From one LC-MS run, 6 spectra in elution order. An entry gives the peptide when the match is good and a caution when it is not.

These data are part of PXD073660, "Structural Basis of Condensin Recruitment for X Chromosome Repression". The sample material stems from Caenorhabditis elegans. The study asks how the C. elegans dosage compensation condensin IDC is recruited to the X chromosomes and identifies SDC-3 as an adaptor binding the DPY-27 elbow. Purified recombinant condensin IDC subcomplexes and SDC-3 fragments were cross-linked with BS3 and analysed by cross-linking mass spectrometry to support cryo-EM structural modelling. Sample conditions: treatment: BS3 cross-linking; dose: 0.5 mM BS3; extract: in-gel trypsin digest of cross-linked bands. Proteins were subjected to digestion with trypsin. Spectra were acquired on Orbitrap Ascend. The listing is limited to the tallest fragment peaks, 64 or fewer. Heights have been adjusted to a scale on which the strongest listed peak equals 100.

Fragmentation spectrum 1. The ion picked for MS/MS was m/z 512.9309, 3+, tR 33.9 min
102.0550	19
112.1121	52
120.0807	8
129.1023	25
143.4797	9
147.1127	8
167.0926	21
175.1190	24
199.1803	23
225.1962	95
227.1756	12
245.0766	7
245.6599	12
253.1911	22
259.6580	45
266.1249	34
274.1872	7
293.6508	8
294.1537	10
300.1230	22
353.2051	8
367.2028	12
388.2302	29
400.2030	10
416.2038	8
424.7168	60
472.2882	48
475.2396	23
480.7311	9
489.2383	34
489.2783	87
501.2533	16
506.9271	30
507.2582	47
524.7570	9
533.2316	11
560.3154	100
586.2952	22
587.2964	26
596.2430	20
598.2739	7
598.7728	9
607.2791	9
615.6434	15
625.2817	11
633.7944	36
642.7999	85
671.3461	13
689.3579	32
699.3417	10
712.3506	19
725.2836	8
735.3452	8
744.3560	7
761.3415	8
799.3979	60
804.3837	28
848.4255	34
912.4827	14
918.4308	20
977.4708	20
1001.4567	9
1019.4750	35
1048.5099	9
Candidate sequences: unknown

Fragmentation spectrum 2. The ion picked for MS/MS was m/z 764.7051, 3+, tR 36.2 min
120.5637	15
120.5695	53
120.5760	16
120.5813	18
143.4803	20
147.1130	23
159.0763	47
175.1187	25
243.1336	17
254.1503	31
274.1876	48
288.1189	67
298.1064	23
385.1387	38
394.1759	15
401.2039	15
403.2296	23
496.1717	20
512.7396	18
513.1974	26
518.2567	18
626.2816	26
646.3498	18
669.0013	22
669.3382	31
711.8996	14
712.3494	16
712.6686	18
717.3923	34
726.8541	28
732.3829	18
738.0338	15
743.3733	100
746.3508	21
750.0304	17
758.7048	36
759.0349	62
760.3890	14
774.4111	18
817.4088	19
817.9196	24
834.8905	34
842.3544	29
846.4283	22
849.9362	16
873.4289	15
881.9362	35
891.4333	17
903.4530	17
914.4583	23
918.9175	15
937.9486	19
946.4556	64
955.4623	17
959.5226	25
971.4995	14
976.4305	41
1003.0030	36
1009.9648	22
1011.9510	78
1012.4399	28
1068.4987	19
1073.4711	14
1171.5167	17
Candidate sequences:
#1 TGELEENK(+57.02)DIM(+15.99)LEAKDEVR (possible)
#2 TGELEENKD(+57.02)IM(+15.99)LEAKDEVR (unlikely)
Peak labels under the best match:
743.3733 precursor-CH4SO³⁺
288.1189 b3
946.4556 y15²⁺
759.0349 precursor-NH3³⁺
274.1876 y2
159.0763 b2
1003.0030 y16²⁺
758.7048 precursor-H2O³⁺
881.9362 y14²⁺
717.3923 y6
669.3382 y16³⁺ M+1
175.1187 y1
959.5226 y8
403.2296 y3
914.4583 y15-CH4SO²⁺
846.4283 y7
1009.9648 b17²⁺
669.0013 y16³⁺
817.4088 y13²⁺
937.9486 y15-NH3²⁺
646.3498 y5
518.2567 y4
849.9362 y14-CH4SO²⁺
873.4289 y14-NH3²⁺
401.2039 b4
1073.4711 b9
760.3890 y12²⁺

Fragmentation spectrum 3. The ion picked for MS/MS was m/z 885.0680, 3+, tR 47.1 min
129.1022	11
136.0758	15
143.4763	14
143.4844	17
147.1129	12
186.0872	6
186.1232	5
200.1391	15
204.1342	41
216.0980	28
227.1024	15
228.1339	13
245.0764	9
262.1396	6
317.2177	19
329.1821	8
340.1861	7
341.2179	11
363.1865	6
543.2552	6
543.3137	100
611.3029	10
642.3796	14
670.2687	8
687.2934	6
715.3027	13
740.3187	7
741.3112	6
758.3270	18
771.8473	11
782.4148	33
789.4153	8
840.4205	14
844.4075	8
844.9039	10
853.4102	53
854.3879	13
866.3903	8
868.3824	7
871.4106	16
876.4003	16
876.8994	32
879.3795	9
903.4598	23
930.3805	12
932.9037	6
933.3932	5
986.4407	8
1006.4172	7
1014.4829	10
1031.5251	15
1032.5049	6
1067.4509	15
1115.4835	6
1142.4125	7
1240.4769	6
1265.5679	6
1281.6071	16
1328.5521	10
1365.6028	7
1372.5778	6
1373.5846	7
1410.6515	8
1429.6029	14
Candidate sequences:
#1 SQLDENAIDEQESYQNM(+15.99)VPEIGK (likely)
Peak labels:
543.3137 y5
853.4102 b8-H2O
204.1342 y2
216.0980 b2
903.4598 y8
317.2177 y3
758.3270 b7
871.4106 b8
1281.6071 y11
227.1024 PE internal
136.0758 immonium Y
1031.5251 y9
642.3796 y6
854.3879 b8-NH3
147.1129 y1
129.1022 y1-H2O
1014.4829 y9-NH3
879.3795 precursor-NH3³⁺
245.0764 DE internal
986.4407 b9
329.1821 b3
789.4153 y7
670.2687 b6-NH3
1410.6515 y12
1373.5846 b12 M+1
340.1861 PEI internal
740.3187 b7-H2O
687.2934 b6
1372.5778 b12
741.3112 b7-NH3
186.0872 NA internal
1115.4835 b10
186.1232 y2-H2O

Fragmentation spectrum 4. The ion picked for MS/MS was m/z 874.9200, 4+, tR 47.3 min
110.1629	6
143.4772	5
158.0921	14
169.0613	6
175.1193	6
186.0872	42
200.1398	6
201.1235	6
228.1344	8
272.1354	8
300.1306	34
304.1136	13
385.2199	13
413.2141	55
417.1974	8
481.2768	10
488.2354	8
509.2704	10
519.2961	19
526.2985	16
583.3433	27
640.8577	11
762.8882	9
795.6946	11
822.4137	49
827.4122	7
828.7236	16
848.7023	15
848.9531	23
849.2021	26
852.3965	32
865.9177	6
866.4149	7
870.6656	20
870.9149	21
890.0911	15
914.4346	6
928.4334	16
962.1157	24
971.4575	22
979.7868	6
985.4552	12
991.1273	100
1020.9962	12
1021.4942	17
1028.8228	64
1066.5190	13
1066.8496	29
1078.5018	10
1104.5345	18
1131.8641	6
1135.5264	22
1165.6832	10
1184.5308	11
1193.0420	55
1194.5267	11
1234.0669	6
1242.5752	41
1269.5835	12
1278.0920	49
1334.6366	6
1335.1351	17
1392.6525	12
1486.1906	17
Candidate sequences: no confident match

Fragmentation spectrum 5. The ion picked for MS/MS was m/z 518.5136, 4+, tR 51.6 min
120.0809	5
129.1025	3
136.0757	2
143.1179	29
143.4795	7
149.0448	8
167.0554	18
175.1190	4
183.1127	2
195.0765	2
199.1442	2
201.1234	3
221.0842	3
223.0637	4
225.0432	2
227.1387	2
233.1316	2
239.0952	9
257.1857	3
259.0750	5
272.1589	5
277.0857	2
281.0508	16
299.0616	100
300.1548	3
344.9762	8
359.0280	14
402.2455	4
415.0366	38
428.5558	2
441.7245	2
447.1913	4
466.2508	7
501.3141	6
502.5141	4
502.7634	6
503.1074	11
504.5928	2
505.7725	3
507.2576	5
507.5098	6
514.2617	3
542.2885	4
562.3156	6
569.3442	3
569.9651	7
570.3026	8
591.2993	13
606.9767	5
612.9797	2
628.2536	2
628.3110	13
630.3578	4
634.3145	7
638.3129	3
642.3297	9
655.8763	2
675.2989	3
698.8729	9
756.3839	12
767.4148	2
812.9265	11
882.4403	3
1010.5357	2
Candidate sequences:
#1 (+57.02)-IEM(+15.99)LDLC(+57.02)LKDHEVNIR (likely)
#2 IE(+57.02)M(+15.99)LDLC(+57.02)LKDHEVNIR (unlikely)
From protein: Condensin complex subunit capg-1 (capg-1, G5EFJ4); Species: Caenorhabditis elegans
Peak labels under the best match:
143.1179 a1
591.2993 y14³⁺
756.3839 y12²⁺
812.9265 y13²⁺
642.3297 y10²⁺
698.8729 y11²⁺
634.3145 y15³⁺
466.2508 y11³⁺
501.3141 y4
562.3156 y9²⁺
502.7634 precursor-CH4SO⁴⁺ M+1
272.1589 a2
542.2885 y13³⁺
402.2455 y3
175.1190 y1
630.3578 y5
502.5141 precursor-CH4SO⁴⁺
447.1913 b3
300.1548 b2
675.2989 b5
505.7725 y8²⁺
514.2617 precursor-NH3⁴⁺
882.4403 y7
1010.5357 y8
504.5928 y12³⁺
767.4148 y6
441.7245 y7²⁺
428.5558 y10³⁺

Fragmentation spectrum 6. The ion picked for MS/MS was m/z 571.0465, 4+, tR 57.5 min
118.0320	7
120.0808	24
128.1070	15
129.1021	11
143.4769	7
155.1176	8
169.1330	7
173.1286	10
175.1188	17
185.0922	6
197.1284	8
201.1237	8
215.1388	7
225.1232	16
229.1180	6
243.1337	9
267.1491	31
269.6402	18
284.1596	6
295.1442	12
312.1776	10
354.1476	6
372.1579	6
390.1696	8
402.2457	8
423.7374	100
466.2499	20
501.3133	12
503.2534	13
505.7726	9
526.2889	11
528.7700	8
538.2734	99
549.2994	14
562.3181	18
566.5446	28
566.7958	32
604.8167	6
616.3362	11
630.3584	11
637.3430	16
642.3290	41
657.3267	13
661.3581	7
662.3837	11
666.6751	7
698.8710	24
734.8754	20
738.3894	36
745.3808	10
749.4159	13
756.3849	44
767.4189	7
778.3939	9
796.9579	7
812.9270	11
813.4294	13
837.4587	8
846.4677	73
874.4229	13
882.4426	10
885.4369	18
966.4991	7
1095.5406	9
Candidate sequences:
#1 (+26.02)-EKIEMLDLC(+57.02)LKDHEVNIR (likely)
Peak labels:
756.3849 y12²⁺
642.3290 y10²⁺
566.7958 precursor-NH3⁴⁺
566.5446 precursor-H2O⁴⁺
698.8710 y11²⁺
466.2499 y11³⁺
562.3181 y9²⁺
885.4369 b7
175.1188 y1
657.3267 b5
813.4294 y13²⁺ M+1
501.3133 y4
526.2889 b4
812.9270 y13²⁺
630.3584 y5
882.4426 y7
505.7726 y8²⁺
402.2457 y3
767.4189 y6
666.6751 y16³⁺
284.1596 b2